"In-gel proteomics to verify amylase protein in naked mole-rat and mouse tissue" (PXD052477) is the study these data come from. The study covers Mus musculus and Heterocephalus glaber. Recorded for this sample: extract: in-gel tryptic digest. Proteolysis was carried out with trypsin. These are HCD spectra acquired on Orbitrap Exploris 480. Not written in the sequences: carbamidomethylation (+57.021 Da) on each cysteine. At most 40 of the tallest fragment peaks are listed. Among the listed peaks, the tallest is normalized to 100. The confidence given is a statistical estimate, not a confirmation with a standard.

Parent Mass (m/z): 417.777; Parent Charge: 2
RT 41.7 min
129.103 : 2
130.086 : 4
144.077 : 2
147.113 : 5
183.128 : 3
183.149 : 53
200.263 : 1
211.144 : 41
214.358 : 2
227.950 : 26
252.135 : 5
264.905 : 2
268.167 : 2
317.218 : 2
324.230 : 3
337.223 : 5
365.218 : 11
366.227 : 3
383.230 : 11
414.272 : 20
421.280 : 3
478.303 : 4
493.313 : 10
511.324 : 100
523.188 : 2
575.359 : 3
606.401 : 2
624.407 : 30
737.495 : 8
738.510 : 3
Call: PIIPPGIK (0.99)
Modified residues: none | Formula: C41H71N9O9 | Calculated monoisotopic mass: 833.5375 Da | Matched intensity: 80% | Backbone bonds with an ion: 7 of 7 | Termini: one end was not made by the enzyme | Order taken from the database: none
Assignments: y1-H2O at 129.103, y1-NH3 at 130.086, y1 at 147.113, a2 at 183.149, b2 at 211.144, int PPG at 252.135, int PGI at 268.167, y3 at 317.218, b3 at 324.230, int IPPG at 365.218, y4 at 414.272, b4 at 421.280, y5 at 511.324, b6 at 575.359, y6 at 624.407, y7 at 737.495